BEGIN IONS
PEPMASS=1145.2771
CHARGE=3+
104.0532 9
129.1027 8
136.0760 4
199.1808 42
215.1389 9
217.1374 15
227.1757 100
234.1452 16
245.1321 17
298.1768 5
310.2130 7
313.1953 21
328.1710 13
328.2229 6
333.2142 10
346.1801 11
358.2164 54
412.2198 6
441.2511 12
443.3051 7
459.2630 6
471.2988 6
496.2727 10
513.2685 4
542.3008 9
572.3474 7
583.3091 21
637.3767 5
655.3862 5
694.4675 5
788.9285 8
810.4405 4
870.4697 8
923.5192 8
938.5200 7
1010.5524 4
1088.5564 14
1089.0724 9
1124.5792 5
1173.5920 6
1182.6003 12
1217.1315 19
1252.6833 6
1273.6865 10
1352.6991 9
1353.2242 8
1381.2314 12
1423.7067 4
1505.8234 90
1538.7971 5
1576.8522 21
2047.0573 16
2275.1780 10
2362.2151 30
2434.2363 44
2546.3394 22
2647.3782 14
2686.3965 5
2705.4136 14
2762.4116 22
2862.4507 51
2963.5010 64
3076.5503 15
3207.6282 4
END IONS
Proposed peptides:
1) LLMLTTGGTIASVEGENGLAPGVKADELLSYVSK, secure
Calculated monoisotopic mass: 3432.8062 Da
Error: +1.0 ppm
Intensity explained: 79%
Bonds covered: 22 of 33
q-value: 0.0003
Source protein: L-asparaginase 1 (ansA, P26900)
Residues: 4-37
Annotation: immonium M (104.05) | y1-H2O (129.10) | immonium Y (136.08) | a2 (199.18) | int. LT (215.14) | int. LM-CO (217.14) | b2 (227.18) | y2 (234.15) | int. LM (245.13) | int. MLT-H2O (328.17) | y3 (333.21) | int. MLT (346.18) | b3 (358.22) | a4 (443.31) | int. LMLT (459.26) | b4 (471.30) | y4 (496.27) | b5 (572.35) | y5 (583.31) | b6-H2O (655.39) | y15²⁺ (788.93) | b9-H2O (870.47) | y8 (938.52) | y21²⁺ (1088.56) | y10 (1124.58) | y24²⁺ (1217.13) | y11 (1252.68) | y25²⁺ (1273.69) | y27²⁺ (1352.70) | y28²⁺ (1381.23) | y14 (1505.82) | y31²⁺ (1538.80) | y15 (1576.85) | y20 (2047.06) | y22 (2275.18) | y23 (2362.22) | y25 (2546.34) | y26 (2647.38) | y27-H2O (2686.40) | y29 (2862.45) | y30 (2963.50) | y31 (3076.55) | y32 (3207.63)

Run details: Derived from Bacillus subtilis subsp. subtilis str. 168. The sample: strain: 168. Digestion: trypsin. Note that the instrument was Q Exactive.